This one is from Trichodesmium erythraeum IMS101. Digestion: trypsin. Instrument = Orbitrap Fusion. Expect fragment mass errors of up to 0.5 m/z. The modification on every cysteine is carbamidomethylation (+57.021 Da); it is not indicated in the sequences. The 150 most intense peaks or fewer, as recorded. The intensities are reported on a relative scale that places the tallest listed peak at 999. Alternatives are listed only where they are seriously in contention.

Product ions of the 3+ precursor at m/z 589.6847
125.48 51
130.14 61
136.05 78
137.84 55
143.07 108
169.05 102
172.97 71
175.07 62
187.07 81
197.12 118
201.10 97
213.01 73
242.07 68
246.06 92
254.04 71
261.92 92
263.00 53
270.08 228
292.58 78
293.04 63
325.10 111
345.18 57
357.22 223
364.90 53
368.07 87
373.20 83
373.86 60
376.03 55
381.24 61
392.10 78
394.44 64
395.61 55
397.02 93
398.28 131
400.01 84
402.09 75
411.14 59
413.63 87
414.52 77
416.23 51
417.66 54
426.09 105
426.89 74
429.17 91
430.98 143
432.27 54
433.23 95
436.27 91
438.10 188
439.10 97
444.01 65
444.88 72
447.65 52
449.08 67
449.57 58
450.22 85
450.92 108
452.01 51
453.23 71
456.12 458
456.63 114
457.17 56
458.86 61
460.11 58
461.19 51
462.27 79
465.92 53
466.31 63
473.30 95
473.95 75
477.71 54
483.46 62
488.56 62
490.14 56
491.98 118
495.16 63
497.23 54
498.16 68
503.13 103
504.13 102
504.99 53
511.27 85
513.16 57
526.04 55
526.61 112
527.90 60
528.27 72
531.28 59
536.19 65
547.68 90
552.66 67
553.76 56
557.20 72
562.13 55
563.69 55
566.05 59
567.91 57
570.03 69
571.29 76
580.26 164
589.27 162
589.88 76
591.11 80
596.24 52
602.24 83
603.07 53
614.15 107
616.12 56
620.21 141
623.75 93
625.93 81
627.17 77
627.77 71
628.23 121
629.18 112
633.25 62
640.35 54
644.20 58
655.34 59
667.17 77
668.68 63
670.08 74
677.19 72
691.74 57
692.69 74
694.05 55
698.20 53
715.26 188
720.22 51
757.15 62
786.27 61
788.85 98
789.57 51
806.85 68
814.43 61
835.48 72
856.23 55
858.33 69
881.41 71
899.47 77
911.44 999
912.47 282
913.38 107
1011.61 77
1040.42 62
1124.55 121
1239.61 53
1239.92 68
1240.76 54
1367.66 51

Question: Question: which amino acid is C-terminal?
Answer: The residue is arginine (R).

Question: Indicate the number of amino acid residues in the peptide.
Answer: 16 residues long.

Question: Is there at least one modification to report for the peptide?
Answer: No modification to report.

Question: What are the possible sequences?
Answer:
1) ISSIQDLVPVLEKVAR (confidence 0.99)

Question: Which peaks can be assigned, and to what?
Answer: 175.07 y1, 201.10 b2, 246.06 y2, 270.08 b3-H2O, 345.18 y3, 373.20 a4, 429.17 b8^2, 456.12 y8^2, 473.30 y4, 511.27 b5-H2O, 602.24 y5, 620.21 y11^2, 644.20 b6, 715.26 y6, 814.43 y7, 911.44 y8, 912.47 y8+i